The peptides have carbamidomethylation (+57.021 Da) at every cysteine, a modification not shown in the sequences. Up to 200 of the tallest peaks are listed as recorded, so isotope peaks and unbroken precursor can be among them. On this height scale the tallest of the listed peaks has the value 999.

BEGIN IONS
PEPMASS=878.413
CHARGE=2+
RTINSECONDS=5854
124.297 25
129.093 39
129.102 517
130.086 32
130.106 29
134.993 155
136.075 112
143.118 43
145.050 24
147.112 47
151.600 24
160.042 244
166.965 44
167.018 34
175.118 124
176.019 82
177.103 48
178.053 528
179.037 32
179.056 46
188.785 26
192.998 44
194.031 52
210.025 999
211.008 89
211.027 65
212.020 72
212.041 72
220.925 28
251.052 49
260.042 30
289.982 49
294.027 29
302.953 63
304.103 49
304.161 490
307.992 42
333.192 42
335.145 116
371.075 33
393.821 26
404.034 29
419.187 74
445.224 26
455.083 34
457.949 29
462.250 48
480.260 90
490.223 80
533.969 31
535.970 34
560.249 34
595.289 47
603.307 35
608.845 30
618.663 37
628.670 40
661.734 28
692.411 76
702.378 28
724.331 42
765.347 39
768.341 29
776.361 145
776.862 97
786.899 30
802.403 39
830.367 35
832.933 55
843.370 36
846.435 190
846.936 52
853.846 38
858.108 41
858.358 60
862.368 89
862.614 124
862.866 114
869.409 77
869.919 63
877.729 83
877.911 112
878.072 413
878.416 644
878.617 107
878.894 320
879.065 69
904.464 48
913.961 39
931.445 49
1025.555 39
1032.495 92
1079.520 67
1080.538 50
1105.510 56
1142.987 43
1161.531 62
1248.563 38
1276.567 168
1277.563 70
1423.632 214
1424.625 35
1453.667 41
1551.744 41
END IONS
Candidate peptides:
* GFKFDETEQALAN[Deamidated]ER - confident, 99%
Mods: deamidation on N13
Chemical formula: C76H114N20O28
Theoretical neutral mass: 1754.8111 Da
Share of listed intensity explained: 29%
Cleavages seen: 12 of 14
Fragment ions:
175.118: y1
177.103: a2
304.161: y2
333.192: b3
419.187: y3
462.250: b4-H2O
480.260: b4
490.223: y4
595.289: b5
603.307: y5
724.331: b6
776.361: y13 2+
776.862: y13 2+ isotope
802.403: y7
869.409: p-H2O 2+
878.416: p 2+
931.445: y8
1032.495: y9
1161.531: y10
1276.567: y11
1277.563: y11 isotope
1423.632: y12
1424.625: y12 isotope
1551.744: y13

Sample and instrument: The study's record names Homo sapiens and Mus musculus. The protein sample was treated with trypsin for digestion. The mass spectrometer was Q Exactive.